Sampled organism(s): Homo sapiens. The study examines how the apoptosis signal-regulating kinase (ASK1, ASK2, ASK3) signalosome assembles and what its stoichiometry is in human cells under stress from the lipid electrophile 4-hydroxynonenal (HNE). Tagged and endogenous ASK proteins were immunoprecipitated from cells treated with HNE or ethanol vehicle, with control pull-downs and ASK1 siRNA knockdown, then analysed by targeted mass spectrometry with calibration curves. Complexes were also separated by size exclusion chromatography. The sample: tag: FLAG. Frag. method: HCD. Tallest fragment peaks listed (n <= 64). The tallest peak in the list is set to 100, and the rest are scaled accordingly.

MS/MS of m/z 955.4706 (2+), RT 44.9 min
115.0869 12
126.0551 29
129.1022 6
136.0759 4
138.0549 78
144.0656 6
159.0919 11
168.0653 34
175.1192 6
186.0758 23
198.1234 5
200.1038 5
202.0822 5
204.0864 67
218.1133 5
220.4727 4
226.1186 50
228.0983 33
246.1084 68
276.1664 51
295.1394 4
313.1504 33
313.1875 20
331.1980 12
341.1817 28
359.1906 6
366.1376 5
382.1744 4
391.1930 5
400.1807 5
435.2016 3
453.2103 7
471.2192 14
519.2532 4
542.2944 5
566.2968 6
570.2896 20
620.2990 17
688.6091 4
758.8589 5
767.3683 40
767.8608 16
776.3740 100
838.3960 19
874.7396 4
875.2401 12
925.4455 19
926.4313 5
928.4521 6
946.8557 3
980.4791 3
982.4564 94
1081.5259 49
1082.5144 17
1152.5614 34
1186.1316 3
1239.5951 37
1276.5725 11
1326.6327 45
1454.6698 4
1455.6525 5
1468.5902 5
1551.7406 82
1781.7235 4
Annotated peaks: 175.1192 y1 +R | 276.1664 y2 +T | 391.1930 y3 +D | 519.2532 y4 +Q | 620.2990 y5 +T | 767.3683 y6 +F | 838.3960 y7 +A | 925.4455 y8 +S | 982.4564 y9 +G | 1081.5259 y10 +V | 1152.5614 y11 +A | 1239.5951 y12 +S | 1326.6327 y13 +S | 1551.7406 y15 +PQ | 776.3740 y15^2 | 246.1084 b3 +SGT | 359.1906 b4 +L | 767.8608 y15-NH3^2 | 228.0983 b3-H2O | 341.1817 b4-H2O | 566.2968 b6-H2O | 218.1133 a3 | 331.1980 a4 | 198.1234 internal-PQ-CO | 226.1186 internal-PQ | 295.1394 internal-PQS-H2O | 313.1504 internal-PQS | 400.1807 internal-PQSS | 471.2192 internal-PQSSA | 570.2896 internal-PQSSAV
Possible peptides: {"SGTLPQSSAVGSAFTQDTR": "confident"}
Chemical formula: C79H128N24O31 | Calculated monoisotopic mass: 1908.9177 Da | Mass error: +4.7 ppm | Share of listed intensity explained: 68% | Bond coverage: 15 of 18 | Neutral mass: 1908.927 Da | Residues the ladder does not order: S1-T3, P5-Q6